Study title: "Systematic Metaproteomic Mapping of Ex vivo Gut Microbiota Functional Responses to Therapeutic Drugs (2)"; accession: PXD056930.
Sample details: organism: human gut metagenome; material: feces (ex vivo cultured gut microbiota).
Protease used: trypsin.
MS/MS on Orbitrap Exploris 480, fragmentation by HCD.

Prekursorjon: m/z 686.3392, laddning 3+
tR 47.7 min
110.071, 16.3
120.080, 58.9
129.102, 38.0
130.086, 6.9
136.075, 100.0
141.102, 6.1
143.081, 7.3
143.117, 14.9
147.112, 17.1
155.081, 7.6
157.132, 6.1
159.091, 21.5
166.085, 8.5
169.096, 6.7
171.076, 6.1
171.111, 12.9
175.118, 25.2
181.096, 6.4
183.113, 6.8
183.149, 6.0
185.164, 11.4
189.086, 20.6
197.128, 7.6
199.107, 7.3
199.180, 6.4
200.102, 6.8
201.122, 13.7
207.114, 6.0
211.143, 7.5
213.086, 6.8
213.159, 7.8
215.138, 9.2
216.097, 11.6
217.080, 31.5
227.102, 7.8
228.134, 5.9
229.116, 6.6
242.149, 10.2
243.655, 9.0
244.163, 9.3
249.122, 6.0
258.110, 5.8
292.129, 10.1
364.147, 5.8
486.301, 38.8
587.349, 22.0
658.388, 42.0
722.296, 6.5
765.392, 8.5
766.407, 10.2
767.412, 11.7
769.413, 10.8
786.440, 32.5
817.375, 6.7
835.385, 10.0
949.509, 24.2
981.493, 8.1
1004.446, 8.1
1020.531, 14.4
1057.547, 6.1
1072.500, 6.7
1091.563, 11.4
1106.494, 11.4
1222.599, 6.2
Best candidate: SEFTEGALMAAYQATPLTR [firm, 99%]
Mods: none
Monoisotopic mass: 2055.9935 Da
Precursor error: +1.1 ppm
Intensity explained: 64%
Cleavages seen: 12 of 18
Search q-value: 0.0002
Precursor neutral mass: 2055.996 Da
Residues whose order the peaks leave open: S1-E2, T4-A7, P16-T18
Ions assigned: imm. Y 136.075; imm. F 120.080; y6 658.388; y4 486.301; y7 786.440; b2 217.080; y1 175.118; y8 949.509; y5 587.349; a2 189.086; y9 1020.531; internal TP-CO 171.111; y10 1091.563; y7-NH3 769.413; internal GAL 242.149; internal YQ 292.129; b8 835.385; internal LT 215.138; y4++ 243.655; internal LT-H2O 197.128; internal PL 211.143; internal AA 143.081; internal TP 199.107; internal QA 200.102; b8-H2O 817.375; b7 722.296; internal TP-H2O 181.096; y11 1222.599; internal PL-CO 183.149; internal FT 249.122; b3 364.147; internal EGA 258.110